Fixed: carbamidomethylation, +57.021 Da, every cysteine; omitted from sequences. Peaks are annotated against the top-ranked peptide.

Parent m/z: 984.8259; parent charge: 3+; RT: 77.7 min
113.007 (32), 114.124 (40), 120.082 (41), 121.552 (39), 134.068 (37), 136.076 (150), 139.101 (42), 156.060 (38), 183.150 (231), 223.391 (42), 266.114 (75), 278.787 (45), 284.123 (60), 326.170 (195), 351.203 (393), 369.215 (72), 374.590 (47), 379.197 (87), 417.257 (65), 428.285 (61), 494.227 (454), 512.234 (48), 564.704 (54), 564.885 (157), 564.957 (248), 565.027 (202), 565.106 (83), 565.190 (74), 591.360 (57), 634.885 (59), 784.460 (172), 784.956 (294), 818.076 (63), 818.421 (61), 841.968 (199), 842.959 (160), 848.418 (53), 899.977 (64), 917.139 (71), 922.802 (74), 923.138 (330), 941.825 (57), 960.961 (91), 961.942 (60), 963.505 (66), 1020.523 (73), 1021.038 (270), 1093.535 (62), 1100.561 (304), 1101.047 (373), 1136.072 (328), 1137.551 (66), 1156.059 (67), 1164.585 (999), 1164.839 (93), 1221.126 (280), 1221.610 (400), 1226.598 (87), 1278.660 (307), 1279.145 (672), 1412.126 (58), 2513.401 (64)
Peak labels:
- 1100.56: y18++
- 1136.07: y19++ +A
- 1164.59: y20++ +G
- 1221.13: y21++ +L
- 1278.66: y22++ +D
- 284.12: b3+ +EGP
- 512.23: b5+ +ID
- 1156.06: y20-NH3++
- 266.11: b3-H2O+
- 379.20: b4-H2O+
- 494.23: b5-H2O+
- 326.17: int PID
Top hit: EGPIDLGACN[Deamidated]QDDWISAVRPVIEKRI
Estimated confidence: 35%
Also possible: EGPIDLGACNQ[Deamidated]DDWISAVRPVIEKRI (25%)
Positional isomers that this scan does not fully resolve.

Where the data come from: This one is from Homo sapiens. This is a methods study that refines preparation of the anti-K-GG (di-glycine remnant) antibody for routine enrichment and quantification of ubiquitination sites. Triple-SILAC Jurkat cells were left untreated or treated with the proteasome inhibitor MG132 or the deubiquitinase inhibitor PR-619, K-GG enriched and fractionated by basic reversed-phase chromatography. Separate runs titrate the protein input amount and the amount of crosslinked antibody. Sample conditions: strain: Jurkat; extract: K-GG peptide immunoprecipitation; method: SILAC triple labelling (light/medium/heavy), basic reversed-phase fractionation; fraction: basic reversed-phase fraction 6. Fragmentation = HCD.